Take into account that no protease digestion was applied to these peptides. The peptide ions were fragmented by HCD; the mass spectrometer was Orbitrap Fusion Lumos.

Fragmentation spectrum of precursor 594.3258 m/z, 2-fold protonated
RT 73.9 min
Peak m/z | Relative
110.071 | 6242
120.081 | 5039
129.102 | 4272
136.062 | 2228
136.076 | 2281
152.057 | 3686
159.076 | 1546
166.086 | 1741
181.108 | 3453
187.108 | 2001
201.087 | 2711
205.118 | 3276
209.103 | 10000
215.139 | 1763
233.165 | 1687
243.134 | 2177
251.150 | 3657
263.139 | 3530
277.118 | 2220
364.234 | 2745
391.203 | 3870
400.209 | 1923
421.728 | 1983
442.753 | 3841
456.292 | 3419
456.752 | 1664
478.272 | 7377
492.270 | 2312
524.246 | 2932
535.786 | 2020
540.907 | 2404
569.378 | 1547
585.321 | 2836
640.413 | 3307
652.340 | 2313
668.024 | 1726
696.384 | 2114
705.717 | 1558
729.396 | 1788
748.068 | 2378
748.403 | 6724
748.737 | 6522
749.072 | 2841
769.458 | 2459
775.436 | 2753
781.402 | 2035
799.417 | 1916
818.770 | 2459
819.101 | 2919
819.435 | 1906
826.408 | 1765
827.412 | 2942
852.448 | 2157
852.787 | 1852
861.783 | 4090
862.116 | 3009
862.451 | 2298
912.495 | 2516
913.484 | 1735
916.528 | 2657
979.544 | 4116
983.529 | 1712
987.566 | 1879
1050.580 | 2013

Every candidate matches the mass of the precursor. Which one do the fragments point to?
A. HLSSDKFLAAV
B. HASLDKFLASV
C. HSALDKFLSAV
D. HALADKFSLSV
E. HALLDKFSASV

Best fit: B
b and y ions with a match: 3 for A, 13 for B, 8 for C, 7 for D and 9 for E.

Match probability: 0.99
Fragment matches:
209.10	b2+
110.07	immonium H
120.08	immonium F
979.54	y9+
181.11	a2+
205.12	y2+
524.25	b5+
585.32	parent-H2O++
912.50	b8+
652.34	b6+
492.27	b9++
781.40	b7-H2O+
535.79	b10++
1050.58	y10+
187.11	y2-H2O+
400.21	b7++
799.42	b7+
983.53	b9+
456.75	b8++